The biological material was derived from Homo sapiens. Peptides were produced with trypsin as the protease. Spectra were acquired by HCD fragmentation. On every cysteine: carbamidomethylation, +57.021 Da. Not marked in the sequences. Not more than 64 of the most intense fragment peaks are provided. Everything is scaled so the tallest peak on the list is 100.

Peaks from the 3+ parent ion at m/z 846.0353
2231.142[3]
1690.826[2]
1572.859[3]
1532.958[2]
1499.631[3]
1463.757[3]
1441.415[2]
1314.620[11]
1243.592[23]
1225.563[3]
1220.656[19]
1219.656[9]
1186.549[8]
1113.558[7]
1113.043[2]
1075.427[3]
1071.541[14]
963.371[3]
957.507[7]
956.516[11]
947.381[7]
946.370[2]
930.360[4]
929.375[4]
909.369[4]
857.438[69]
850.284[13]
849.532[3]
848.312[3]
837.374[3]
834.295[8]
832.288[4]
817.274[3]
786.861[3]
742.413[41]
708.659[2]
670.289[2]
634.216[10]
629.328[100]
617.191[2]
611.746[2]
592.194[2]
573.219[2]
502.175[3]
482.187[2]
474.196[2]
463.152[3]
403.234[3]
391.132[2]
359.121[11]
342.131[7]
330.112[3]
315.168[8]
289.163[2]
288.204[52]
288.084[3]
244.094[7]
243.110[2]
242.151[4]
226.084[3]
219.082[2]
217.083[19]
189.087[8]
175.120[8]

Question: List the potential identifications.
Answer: SEMDENQIQM(+15.99)AGDDVDLPEDLR - very high

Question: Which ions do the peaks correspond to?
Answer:
y5	629.328
y7	857.438
y2	288.204
y6	742.413
y11	1243.592
b2	217.083
y9	1071.541
y8	956.516
y12	1314.620
internal DEN	359.121
b7	834.295
a2	189.087
y1	175.120
y5^2+	315.168
y10	1186.549
internal EN	244.094
b8	947.381
internal PED	342.131
internal QI	242.151
b8-NH3	930.360
b8-H2O	929.375
b7-NH3	817.274
y3	403.234
b4	463.152
internal GDD	288.084
internal EN-H2O	226.084
b3-H2O	330.112
b9	1075.427
y11-H2O	1225.563
internal M(+15.99)A	219.082
internal NQ	243.110
internal M(+15.99)AGD	391.132
b5	592.194

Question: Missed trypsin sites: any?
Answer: Zero missed sites.

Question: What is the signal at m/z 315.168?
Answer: The ion observed at m/z 315.168 is y5^2+. It represents the last 5 residues (PEDLR), charge 2+.

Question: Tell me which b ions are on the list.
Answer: b2, b4, b5, b7, b8 and b9.